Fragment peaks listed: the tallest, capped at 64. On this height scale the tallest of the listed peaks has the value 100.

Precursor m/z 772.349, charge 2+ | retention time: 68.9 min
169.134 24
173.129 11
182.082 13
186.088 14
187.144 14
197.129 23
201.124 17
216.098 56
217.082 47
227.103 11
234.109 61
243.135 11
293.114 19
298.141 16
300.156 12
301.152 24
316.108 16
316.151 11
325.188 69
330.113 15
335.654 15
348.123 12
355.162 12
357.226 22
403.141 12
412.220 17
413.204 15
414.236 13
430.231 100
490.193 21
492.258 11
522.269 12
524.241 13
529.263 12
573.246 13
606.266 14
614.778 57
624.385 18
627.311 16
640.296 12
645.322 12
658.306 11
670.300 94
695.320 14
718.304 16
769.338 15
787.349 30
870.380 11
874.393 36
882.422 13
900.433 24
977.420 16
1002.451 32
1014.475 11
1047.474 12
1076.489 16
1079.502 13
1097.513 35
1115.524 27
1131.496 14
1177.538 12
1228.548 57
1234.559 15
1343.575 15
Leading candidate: LSDPEQGVEVTGQY with a sodium ion in place of a proton (+21.982 Da); the site is not settled [high]
Species: Homo sapiens
Fragment assignments: a2 = 173.129 | y1 = 182.082 | b2 = 201.124 | y2-NH3 = 293.114 | b3-H2O = 298.141 | b3 = 316.151 | int PEQ = 355.162 | b4 = 413.204 | b5-H2O = 524.241 | b6 = 670.300 | y6 = 718.304 | y8 = 874.393 | b9 = 977.420 | y9 = 1002.451 | b10 = 1076.489 | y10 = 1131.496 | b11 = 1177.538 | y11 = 1228.548 | b12 = 1234.559 | y12 = 1343.575

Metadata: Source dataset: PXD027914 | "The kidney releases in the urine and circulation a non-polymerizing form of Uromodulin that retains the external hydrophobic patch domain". This sample is of Homo sapiens origin. The sample: method: Orbitrap Fusion Lumos, chymotrypsin digest, EThcD. Digestion protease: chymotrypsin. Fragmentation technique: HCD.